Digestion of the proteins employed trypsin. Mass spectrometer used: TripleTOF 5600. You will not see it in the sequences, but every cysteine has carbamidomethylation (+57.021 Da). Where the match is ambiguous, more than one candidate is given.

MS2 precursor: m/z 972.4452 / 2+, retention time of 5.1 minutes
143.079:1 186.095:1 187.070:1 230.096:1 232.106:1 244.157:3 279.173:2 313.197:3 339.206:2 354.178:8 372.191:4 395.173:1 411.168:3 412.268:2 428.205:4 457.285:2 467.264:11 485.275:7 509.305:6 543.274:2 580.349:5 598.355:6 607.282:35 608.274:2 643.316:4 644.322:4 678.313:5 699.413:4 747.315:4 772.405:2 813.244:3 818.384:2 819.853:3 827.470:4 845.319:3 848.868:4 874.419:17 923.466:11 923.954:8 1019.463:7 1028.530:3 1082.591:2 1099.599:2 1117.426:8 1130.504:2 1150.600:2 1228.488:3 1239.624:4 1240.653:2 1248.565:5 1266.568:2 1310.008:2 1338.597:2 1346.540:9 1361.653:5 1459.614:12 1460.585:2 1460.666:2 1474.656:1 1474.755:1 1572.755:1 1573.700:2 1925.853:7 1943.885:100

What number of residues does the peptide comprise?
The peptide has 18 residues.

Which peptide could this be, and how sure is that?
AAQTIITQNSAS[+79.9663]APVS[+79.9663]PK
Confidence: 95%
Other candidates: none found

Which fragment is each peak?
143.079 is b2+; 354.178 is b4-H2O+; 372.191 is b4+; 411.168 is y3+; 467.264 is b5-H2O+; 485.275 is b5+; 509.305 is y5-H3PO4+; 580.349 is b6-H2O+; 598.355 is b6+; 607.282 is y5+; 678.313 is y6+; 699.413 is b7+; 818.384 is y8-H3PO4+; 827.470 is b8+; 845.319 is y7+; 923.466 is prec-H3PO4++; 1019.463 is y10-H3PO4+; 1028.530 is b10+; 1117.426 is y10+; 1228.488 is y11-NH3+; 1239.624 is b13-H3PO4+; 1248.565 is b12-H2O+; 1266.568 is b12+; 1346.540 is y12+; 1361.653 is y13-H3PO4+; 1459.614 is y13+; 1474.755 is y14-H3PO4+; 1943.885 is prec+

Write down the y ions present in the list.
y3, y5, y6, y7, y10, y12 and y13.

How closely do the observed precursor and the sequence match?
That is an error of -2.3 ppm, since the calculated m/z is 972.4474.

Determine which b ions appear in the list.
b2, b4, b5, b6, b7, b8, b10 and b12.

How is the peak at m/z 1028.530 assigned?
Ion: b10+. m/z: 1028.530. Corresponds to the first 10 residues (AAQTIITQNS), charge 1+.